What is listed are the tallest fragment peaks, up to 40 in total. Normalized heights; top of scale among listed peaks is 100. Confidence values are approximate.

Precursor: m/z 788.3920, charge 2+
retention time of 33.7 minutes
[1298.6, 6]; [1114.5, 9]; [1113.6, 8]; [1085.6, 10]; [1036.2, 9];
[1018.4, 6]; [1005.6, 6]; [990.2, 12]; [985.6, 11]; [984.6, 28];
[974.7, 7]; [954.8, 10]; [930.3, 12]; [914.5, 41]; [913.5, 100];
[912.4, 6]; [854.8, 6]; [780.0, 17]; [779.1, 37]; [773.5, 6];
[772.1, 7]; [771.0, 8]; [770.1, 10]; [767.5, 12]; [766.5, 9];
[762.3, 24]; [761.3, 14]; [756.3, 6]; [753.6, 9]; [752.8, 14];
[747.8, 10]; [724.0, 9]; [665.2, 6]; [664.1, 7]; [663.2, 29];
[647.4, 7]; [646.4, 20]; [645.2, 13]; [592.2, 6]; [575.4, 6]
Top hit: MN(deam)SEEAPGIALAIMK
P(correct): 0.95
Elemental formula: C67H114N16O23S2; Bond coverage: 7 of 14; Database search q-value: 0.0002; Neutral mass: 1574.769 Da; Order not shown by the fragments: M1-E4, P7-I9, A12-I13, M14-K15
What each peak is:
mz,ion
913.5,y9
914.5,y9 isotope
779.1,prec-H2O²⁺
663.2,b6
984.6,y10
646.4,y6
645.2,b6-H2O
930.3,b9
985.6,y10 isotope
1114.5,b11
1113.6,y11
664.1,b6 isotope
647.4,y6 isotope
592.2,b5
912.4,b9-H2O
1298.6,b13
575.4,y5

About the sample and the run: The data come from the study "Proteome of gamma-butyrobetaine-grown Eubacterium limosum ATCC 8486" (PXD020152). Organism(s): Eubacterium limosum. Digestion: trypsin. Instrument: Orbitrap Fusion. Fragment masses are of low resolution, good to about 0.5 m/z.